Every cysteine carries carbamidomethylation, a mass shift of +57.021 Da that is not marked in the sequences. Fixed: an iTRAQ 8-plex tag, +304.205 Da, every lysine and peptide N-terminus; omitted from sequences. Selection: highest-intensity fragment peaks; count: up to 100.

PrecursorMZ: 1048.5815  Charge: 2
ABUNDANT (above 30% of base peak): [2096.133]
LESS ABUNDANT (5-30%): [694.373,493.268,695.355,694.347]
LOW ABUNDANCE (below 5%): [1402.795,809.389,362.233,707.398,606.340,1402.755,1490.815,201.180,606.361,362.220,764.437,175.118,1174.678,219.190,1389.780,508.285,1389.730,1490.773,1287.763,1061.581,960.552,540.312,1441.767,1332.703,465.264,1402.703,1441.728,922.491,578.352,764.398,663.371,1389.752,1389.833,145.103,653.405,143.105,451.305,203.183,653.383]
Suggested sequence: GMLTGPVTILN[Deamidated]WSFVR
Estimated confidence: almost certain, 99%
Molecular formula: C90[13C]7H154N23[15N]O25S | Calculated mass: 2095.1443 Da | Mass error: +2.0 ppm | Matched intensity: 30% | Cleavages seen: 12 of 15 | Neutral mass: 2095.148 Da | Order not shown by the fragments: P6-V7, S13-V15
Identified fragments:
694.373: y5
493.268: b2
1402.795: b11
809.389: y6
362.233: b1
707.398: b4
1490.815: y13
606.361: b3
764.437: b5
175.118: y1
1174.678: b9
508.285: y4
1287.763: b10
1061.581: b8
960.552: b7
922.491: y7
578.352: a3
1389.752: y12

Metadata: The sample was prepared from Arachis hypogaea. The sample: run type: fraction series; material: shell; extract: high-pH reversed-phase peptide fraction; itraq channels: mixed treatment conditions. The proteins had been digested by trypsin. Acquisition instrument: TripleTOF 5600.